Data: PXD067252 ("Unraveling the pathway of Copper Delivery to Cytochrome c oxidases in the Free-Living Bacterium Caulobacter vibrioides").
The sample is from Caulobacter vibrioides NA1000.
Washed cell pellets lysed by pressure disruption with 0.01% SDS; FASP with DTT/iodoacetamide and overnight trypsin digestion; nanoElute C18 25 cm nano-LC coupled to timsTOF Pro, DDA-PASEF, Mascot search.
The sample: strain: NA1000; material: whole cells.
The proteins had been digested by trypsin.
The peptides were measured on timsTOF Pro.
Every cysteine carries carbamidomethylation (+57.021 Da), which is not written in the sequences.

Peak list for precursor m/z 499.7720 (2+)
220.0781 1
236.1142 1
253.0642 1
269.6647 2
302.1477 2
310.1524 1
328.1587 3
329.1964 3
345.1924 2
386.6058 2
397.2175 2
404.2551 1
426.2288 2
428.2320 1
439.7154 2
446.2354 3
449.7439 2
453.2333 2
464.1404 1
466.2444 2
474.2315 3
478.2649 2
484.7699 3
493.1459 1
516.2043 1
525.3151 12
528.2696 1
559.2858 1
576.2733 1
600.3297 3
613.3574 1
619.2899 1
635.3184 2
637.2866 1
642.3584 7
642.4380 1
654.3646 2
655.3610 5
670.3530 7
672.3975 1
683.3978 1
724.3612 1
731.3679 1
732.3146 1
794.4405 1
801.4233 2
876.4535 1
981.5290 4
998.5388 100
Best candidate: STREPVPGR [fairly high]
Monoisotopic mass: 997.5305 Da
Share of listed intensity explained: 70%
Cleavages seen: 3 of 8
From protein: tRNA-specific 2-thiouridylase MnmA (mnmA, P58074)
Protein positions: 321-329
Annotation:
328.1587 b3-NH3
329.1964 y3
345.1924 b3
397.2175 y7-NH3(2+)
446.2354 a4
474.2315 b4
525.3151 y5
642.3584 a6
654.3646 y6
670.3530 b6
998.5388 precursor